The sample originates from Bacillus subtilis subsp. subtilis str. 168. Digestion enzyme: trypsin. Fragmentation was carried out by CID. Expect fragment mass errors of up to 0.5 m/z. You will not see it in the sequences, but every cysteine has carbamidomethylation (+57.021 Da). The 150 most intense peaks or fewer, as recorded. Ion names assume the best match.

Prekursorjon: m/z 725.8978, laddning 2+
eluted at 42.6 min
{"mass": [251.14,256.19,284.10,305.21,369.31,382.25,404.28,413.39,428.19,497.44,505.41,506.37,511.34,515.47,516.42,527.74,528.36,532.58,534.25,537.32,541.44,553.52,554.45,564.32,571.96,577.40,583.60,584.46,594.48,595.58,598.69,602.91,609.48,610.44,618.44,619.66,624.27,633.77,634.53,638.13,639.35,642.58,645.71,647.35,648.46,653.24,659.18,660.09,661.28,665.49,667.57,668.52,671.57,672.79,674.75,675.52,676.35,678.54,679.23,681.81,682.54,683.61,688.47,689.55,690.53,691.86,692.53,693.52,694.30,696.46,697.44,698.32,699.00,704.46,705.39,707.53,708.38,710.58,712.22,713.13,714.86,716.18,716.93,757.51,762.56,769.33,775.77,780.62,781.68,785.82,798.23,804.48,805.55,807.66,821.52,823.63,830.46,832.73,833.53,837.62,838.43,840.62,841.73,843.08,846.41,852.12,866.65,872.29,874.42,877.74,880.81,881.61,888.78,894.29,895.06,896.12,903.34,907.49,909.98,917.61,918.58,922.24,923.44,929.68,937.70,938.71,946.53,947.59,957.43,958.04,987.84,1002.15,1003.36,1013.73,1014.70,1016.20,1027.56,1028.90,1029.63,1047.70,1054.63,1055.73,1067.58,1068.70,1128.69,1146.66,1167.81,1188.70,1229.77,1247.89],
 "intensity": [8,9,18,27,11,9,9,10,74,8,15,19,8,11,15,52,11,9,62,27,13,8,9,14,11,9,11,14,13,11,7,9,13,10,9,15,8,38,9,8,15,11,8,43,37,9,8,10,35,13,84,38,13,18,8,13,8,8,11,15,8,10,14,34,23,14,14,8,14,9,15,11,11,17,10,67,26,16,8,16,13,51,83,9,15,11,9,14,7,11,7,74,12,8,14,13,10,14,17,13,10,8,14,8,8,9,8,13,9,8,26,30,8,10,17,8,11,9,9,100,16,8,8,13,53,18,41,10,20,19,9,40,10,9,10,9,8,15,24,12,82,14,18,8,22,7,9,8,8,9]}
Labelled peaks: a3 = 256.19; b3 = 284.10; y3 = 305.21; y4 = 404.28; y5 = 505.41; y10 2+ = 527.74; b5 = 534.25; y6 = 618.44; b6 = 647.35; y7 = 689.55; p-H2O 2+ = 716.93; y8 = 804.48; y8 isotope = 805.55; b8 = 833.53; y9 = 917.61; y9 isotope = 918.58; b9 = 946.53; b9 isotope = 947.59; y10 = 1054.63; y10 isotope = 1055.73; b11 = 1146.66; b12-H2O = 1229.77
Interpretation: (+26)-EGALHLDALTVTGK
Confidence in the match: 0.85
Next best: other - 0.15
Calculated monoisotopic mass: 1449.7827 Da
Bonds covered: 9 of 13
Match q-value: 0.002
From protein: Dihydroxy-acid dehydratase (ilvD, P51785)
Precursor neutral mass: 1449.781 Da